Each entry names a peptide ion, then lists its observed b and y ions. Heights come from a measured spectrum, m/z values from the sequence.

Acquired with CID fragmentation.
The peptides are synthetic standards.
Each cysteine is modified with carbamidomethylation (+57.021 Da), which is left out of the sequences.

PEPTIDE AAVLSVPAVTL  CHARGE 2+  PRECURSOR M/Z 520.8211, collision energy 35
(909.540 : 8) b10
(898.561 : 1) y9
(808.493 : 39) b9
(799.492 : 4) y8
(709.424 : 1) b8
(686.408 : 10) y7
(638.387 : 1) b7
(599.376 : 15) y6
(541.334 : 43) b6
(500.308 : 100) y5
(442.266 : 19) b5
(403.255 : 2) y4
(355.234 : 7) b4
(332.218 : 2) y3
(242.150 : 5) b3
(233.150 : 24) y2

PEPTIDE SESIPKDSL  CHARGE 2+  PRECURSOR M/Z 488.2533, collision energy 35
(888.467 : 1) y8
(844.405 : 4) b8
(759.425 : 57) y7
(757.373 : 1) b7
(672.393 : 7) y6
(642.346 : 1) b6
(559.309 : 100) y5
(514.251 : 1) b5
(462.256 : 1) y4
(444.737 : 1) y8++
(422.706 : 3) b8++
(417.198 : 21) b4
(380.216 : 1) y7++
(379.190 : 1) b7++
(304.114 : 8) b3
(280.158 : 1) y5++
(219.134 : 1) y2
(217.082 : 26) b2

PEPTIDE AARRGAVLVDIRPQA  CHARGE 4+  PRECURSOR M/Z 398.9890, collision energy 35
(798.447 : 1) y7
(699.378 : 4) y6
(688.418 : 1) b13++
(682.411 : 5) b7
(584.352 : 3) y5
(583.342 : 1) b6
(541.322 : 1) y10++
(512.305 : 1) b5
(507.971 : 2) y14+++
(505.803 : 18) y9++
(505.299 : 23) b10++
(501.967 : 100) b14+++
(484.292 : 1) y13+++
(471.267 : 6) y4
(459.281 : 3) b13+++
(456.269 : 1) y8++
(455.284 : 1) b4
(447.785 : 16) b9++
(432.258 : 1) y12+++
(426.930 : 29) b12+++
(398.251 : 1) b8++
(350.193 : 4) y6++
(341.709 : 11) b7++
(337.202 : 7) b10+++
(315.166 : 5) y3
(299.183 : 6) b3
(298.859 : 6) b9+++
(292.679 : 7) y5++
(292.175 : 1) b6++
(265.836 : 1) b8+++
(256.656 : 1) b5++
(236.137 : 1) y4++
(228.146 : 1) b4++
(228.142 : 1) b7+++
(218.114 : 1) y2
(195.119 : 1) b6+++
(171.440 : 1) b5+++
(152.433 : 1) b4+++
(150.095 : 1) b3++
(143.081 : 1) b2